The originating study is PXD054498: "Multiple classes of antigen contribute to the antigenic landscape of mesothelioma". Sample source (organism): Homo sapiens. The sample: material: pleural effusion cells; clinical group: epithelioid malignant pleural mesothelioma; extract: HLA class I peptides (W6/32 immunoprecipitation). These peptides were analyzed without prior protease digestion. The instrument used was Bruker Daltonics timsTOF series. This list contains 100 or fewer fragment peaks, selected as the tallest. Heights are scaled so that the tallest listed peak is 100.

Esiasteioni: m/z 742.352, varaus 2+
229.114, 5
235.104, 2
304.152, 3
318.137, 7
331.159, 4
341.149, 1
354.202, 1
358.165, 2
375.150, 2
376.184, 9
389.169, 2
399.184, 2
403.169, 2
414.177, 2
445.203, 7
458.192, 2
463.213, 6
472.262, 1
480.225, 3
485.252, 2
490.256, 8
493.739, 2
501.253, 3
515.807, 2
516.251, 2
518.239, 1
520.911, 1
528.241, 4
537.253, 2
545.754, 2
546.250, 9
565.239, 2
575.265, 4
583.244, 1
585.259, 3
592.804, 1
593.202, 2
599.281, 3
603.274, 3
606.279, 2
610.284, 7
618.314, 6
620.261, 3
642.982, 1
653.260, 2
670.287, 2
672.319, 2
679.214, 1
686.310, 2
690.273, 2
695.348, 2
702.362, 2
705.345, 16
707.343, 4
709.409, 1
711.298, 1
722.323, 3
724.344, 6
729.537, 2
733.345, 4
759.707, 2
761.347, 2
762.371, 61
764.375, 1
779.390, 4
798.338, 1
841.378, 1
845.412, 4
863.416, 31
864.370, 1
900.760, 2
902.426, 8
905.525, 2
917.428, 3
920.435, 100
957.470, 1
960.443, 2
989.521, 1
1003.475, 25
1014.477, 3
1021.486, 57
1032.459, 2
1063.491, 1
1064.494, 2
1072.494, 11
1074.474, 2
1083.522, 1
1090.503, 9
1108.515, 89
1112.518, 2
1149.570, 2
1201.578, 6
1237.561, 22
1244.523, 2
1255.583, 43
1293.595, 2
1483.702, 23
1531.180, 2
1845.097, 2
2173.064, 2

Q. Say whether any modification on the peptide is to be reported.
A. No, nothing to report.

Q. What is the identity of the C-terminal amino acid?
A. R, arginine.

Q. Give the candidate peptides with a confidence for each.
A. DIFSTGTGSQSVER
Conf.: 0.99

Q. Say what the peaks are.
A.
229.114	b2
235.104	internal FS
304.152	y2
358.165	b3-H2O
376.184	b3
445.203	b4-H2O
463.213	b4
490.256	y4
545.754	y11-H2O++
546.250	b5-H2O
603.274	b6-H2O
618.314	y5
705.345	y6
722.323	b7
733.345	p-H2O++
761.347	b8-H2O
762.371	y7
845.412	y8-H2O
863.416	y8
902.426	y9-H2O
920.435	y9
1003.475	y10-H2O
1021.486	y10
1090.503	y11-H2O
1108.515	y11
1237.561	y12-H2O
1255.583	y12
1483.702	p

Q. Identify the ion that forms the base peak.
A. Assignment for m/z 920.435: y9, i.e. the last 9 residues (GTGSQSVER), charge 1+.

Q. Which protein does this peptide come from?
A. WASH complex subunit 2A (WASHC2A, Q641Q2), residues 1134 to 1147 (not unique: other genes encoding it, 1).

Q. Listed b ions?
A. b2, b3, b4 and b7.